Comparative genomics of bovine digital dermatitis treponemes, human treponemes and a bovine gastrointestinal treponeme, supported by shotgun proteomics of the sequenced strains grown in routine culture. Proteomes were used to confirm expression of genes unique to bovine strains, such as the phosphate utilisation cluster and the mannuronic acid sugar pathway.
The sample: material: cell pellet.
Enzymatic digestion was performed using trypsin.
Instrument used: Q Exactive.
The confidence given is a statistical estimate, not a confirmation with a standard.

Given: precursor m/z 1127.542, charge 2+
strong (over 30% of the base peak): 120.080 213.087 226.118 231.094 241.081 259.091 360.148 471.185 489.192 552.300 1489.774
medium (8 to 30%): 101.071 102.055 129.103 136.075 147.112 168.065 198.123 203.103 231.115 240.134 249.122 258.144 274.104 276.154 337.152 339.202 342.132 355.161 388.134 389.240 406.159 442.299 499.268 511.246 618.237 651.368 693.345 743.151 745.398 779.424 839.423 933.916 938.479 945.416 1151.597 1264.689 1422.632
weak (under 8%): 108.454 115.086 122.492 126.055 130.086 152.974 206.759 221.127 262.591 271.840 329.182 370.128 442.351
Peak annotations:
- 120.080: immonium F
- 226.118: int(PQ)
- 259.091: b2+
- 231.094: a2+
- 241.081: b2-H2O+
- 1489.774: y13+
- 489.192: b4-H2O+
- 552.300: y4+
- 1151.597: y10+
- 406.159: b3+
- 258.144: y2-H2O+
- 339.202: int(PQI)
- 276.154: y2+
- 651.368: y5+
- 779.424: y6+
- 102.055: a1+
- 129.103: y1-H2O+
- 389.240: y3+
- 618.237: b5-H2O+
- 249.122: int(FT)
- 511.246: int(PQIGD)
- 745.398: y13++
- 136.075: immonium Y
- 355.161: int(EPQ)
- 147.112: y1+
- 274.104: int(GDT)
- 198.123: int(PQ-CO)
- 101.071: immonium Q
- 221.127: int(FT-CO)
- 329.182: int(TVQ)
- 130.086: y1-NH3+
Shortlist:
#1 EEFTEEPQIGDTVQVYIEK (prob. 99%)
Modified residues: none; Calculated mass: 2253.0689 Da; Matched intensity: 69%; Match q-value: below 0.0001; Protein: Cytidylate kinase (cmk, A0AA87NSD3); Location: 290-308; Measured neutral mass: 2253.069 Da; Stretches of unproven order: T4-E6, P7-I9, G10-V13